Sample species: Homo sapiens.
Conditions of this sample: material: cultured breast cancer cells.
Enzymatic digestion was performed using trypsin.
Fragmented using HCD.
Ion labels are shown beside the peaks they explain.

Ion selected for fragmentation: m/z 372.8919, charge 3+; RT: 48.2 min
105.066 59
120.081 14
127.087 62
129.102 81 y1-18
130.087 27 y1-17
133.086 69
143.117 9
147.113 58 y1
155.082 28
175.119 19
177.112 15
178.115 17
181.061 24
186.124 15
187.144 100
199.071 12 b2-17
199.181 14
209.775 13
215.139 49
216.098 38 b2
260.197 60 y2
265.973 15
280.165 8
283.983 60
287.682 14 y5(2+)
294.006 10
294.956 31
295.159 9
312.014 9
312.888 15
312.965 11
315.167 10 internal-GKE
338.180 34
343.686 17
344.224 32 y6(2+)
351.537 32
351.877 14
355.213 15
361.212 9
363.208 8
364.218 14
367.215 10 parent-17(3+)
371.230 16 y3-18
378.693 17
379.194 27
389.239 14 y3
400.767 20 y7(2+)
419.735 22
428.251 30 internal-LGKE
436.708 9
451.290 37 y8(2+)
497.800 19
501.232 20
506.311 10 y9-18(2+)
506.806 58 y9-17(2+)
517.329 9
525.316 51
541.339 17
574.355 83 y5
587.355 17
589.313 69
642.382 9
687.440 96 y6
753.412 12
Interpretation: SQTLLGKEIK
Estimated confidence: very high
Next best: none close
Modifications: none
Chemical formula: C49H89N13O16
Calculated mass: 1115.6550 Da
Mass error: -1.0 ppm
Intensity explained: 39%
Backbone bonds with an ion: 7 of 9
Protein: Serine/threonine-protein kinase ULK1 (ULK1, O75385)
Neutral mass: 1115.654 Da
Order not fixed by the main ion series: S1-Q2, G6-K7